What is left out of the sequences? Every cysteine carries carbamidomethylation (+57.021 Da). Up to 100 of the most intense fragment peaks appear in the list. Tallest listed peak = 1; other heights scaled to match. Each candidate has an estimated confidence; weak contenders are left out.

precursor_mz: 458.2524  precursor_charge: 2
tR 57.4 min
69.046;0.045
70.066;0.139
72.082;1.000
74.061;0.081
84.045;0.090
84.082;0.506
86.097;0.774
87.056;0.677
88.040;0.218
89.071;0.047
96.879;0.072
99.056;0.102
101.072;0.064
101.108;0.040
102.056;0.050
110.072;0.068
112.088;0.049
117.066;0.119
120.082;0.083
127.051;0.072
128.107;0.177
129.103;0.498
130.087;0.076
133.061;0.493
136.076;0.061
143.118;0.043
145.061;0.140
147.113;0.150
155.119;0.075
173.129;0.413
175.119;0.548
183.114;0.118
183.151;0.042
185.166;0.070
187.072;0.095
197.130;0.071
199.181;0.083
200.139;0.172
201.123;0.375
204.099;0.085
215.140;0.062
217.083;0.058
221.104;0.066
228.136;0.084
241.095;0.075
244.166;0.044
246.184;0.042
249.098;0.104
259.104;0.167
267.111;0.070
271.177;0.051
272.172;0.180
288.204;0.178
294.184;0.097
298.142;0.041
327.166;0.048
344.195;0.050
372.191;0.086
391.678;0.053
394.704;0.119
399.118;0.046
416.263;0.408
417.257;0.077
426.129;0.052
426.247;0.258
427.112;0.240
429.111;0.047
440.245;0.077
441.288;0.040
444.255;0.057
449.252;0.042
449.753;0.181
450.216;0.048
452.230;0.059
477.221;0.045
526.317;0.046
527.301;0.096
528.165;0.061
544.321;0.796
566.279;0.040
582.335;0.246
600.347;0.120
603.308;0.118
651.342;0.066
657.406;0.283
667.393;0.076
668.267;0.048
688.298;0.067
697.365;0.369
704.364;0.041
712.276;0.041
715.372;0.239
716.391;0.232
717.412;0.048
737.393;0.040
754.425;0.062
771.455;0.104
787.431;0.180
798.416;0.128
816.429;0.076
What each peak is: 175.119 y(1); 288.204 y(2); 416.263 y(3); 544.321 y(4); 657.406 y(5); 771.455 y(6); 145.061 b(2); 259.104 b(3); 372.191 b(4); 271.177 y(2)-NH3; 754.425 y(6)-NH3; 127.051 b(2)-H2O; 241.095 b(3)-H2O; 117.066 a(2); 344.195 a(4); 449.252 precursor-H2O^2; 84.045 imm Q-NH3; 86.097 imm L/I; 87.056 imm N; 101.072 imm Q; 112.088 imm R-NH3
Best hit: GSNLQQIR [near certain]
Molecular formula: C37H66N14O13 | Calculated monoisotopic mass: 914.4934 Da | Intensity explained: 32% | Cleavages seen: 6 of 7 | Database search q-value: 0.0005 | From protein: Protein SCP160 (SCP160, P06105) | Residues: 654-661 | Neutral mass: 914.490 Da

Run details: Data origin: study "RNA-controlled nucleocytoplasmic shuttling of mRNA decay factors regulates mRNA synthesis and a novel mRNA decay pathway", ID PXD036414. The material is from Saccharomyces cerevisiae. The sample: treatment: anti-FLAG pull-down (bait Xrn1-FLAG); extract: SDS-PAGE in-gel tryptic digest. Digestion of the proteins employed trypsin. MS2 spectra: HCD, acquired on Q Exactive.